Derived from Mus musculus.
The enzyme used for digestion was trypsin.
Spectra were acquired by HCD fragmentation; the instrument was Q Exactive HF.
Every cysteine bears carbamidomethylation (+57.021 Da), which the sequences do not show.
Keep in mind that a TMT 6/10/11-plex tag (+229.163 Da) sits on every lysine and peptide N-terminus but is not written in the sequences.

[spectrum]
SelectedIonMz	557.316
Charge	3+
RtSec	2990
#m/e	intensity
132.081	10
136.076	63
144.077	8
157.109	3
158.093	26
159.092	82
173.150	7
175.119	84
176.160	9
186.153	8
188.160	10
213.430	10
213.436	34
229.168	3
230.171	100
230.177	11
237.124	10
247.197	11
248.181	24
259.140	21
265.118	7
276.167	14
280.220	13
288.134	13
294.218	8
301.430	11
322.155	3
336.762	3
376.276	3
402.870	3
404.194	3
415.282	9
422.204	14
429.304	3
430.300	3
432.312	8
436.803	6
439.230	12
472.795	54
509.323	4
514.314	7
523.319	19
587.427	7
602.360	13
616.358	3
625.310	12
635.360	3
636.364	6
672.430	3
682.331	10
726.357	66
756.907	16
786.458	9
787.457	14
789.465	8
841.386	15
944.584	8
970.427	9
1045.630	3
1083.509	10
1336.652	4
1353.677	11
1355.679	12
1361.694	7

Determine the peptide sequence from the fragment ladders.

Precursor at m/z 557.316 and 3+, hence neutral mass 1668.926 Da.

In the y series, reading runs from the C-terminus and begins at water plus a proton (19.018):
y1 175.119: +156.101 = R
y2 276.167: +101.048 = T
y3 439.230: +163.063 = Y
y4 625.310: +186.080 = W
y5 726.357: +101.047 = T
y6 841.386: +115.029 = D
y7 970.427: +129.041 = E
y8 1083.509: +113.082 = L/I
Spacing between the final y ion and MH+: 586.42 = K(+229.16) with the terminal +229.16

From a start of one proton (1.007), the b ions read from the N-terminal end:
b1 587.427: +586.420 = K(+229.16) with the terminal +229.16
b? 944.584: +357.157 = an unassigned stretch
b? 1045.630: +101.046 = T

matched_peptide = KLEDTWYTR; calculated_mass = 1668.924 Da. Note that the steps do not separate L from I.

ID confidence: near certain
Ion assignments: {"230.17": "whole tag", "175.12": "y1", "159.09": "W immonium", "726.36": "y5", "136.08": "Y immonium", "472.80": "b4²⁺", "158.09": "y1-NH3", "259.14": "y2-NH3", "523.32": "b5²⁺", "841.39": "y6", "422.20": "y3-NH3", "276.17": "y2", "288.13": "internal TW", "625.31": "y4", "439.23": "y3", "237.12": "internal YT-CO", "1083.51": "y8", "415.28": "b3²⁺", "970.43": "y7", "294.22": "b1²⁺", "944.58": "b4", "265.12": "internal YT", "514.31": "b5-H2O²⁺", "587.43": "b1", "157.11": "y1-H2O", "616.36": "b6²⁺", "1045.63": "b5"}